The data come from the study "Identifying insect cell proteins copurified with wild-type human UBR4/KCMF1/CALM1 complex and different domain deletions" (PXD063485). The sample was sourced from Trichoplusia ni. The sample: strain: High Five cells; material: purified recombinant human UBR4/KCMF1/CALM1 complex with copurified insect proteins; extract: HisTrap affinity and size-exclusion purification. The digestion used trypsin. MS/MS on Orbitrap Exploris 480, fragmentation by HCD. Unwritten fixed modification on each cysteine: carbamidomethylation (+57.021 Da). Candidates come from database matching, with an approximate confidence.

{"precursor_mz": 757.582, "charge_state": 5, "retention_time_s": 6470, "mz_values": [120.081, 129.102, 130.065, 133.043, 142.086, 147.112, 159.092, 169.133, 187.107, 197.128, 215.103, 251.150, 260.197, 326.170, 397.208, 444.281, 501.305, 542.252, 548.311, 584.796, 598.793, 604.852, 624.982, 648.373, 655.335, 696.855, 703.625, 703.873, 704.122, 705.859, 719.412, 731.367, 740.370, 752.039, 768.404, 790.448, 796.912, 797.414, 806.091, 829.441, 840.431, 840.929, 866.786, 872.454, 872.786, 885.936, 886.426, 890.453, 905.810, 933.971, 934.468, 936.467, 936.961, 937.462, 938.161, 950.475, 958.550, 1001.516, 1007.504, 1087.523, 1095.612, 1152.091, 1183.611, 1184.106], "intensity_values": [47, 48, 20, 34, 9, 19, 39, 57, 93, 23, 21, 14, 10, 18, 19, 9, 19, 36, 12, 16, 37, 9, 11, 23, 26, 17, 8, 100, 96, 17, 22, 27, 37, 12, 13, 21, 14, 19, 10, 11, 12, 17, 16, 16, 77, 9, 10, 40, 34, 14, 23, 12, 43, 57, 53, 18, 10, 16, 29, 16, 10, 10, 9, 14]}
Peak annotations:
* 120.08 = immonium F
* 129.10 = y1-H2O
* 133.04 = immonium C(cam)
* 147.11 = y1
* 159.09 = immonium W
* 251.15 = b2
* 260.20 = y2
* 444.28 = y4
* 501.31 = y5
* 542.25 = b9²⁺
* 598.79 = b10²⁺
* 648.37 = y6
* 655.34 = b11²⁺
* 696.86 = b12-H2O²⁺
* 705.86 = b12²⁺
* 719.41 = y7
* 740.37 = b13-H2O²⁺
* 790.45 = y8
* 796.91 = b14-H2O²⁺
* 797.41 = b14-NH3²⁺
* 885.94 = b15²⁺
* 890.45 = y15²⁺
* 933.97 = y16²⁺
* 934.47 = y16²⁺ isotope
* 950.48 = y9
* 1007.50 = y17²⁺
* 1087.52 = y18²⁺
What it could be: {"HLHTLDHNDIITSLCFSPNRYWLCAAFGPSIK": 0.90}
Molecular formula: C171H255N47O47S2 | Cleavages seen: 17 of 31 | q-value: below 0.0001 | Protein match: Small ribosomal subunit protein RACK1 (LOC113499550, A0A7E5W5F8) | Residues: 226-257